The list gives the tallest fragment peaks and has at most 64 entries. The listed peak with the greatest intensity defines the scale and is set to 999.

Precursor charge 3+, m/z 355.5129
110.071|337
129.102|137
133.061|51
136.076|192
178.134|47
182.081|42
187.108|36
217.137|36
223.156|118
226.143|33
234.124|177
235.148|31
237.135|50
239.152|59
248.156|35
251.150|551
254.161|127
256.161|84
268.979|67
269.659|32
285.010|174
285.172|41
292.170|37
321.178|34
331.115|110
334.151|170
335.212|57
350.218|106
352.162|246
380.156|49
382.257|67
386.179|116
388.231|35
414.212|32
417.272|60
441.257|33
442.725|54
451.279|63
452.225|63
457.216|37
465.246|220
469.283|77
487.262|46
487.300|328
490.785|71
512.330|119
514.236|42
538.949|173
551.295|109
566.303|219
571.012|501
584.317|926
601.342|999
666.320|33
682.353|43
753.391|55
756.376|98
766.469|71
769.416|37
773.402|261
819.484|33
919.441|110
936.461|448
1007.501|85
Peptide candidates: {"GANRDVRNY": "fairly confident"}
Monoisotopic mass: 1063.5159 Da | Precursor error: +0.9 ppm | Intensity explained: 13% | Bonds covered: 7 of 8 | Protein: SH3 and multiple ankyrin repeat domains protein 3 (SHANK3, Q9BYB0) | Protein's organism: Homo sapiens | Residues whose order the peaks leave open: N3-R4
Matched peaks:
136.076: imm Y
182.081: y1
452.225: y3
514.236: b5
551.295: y4
666.320: y5
769.416: b7
919.441: y7-NH3
936.461: y7
1007.501: y8

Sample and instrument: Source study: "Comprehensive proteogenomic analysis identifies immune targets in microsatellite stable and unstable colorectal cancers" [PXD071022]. Organism of origin: Homo sapiens. The sample: material: primary tumor tissue (colon); clinical group: colorectal adenocarcinoma; extract: HLA class I peptides (W6/32 immunoprecipitation). Enzyme field: none; sample not digested. The instrument was Orbitrap Ascend.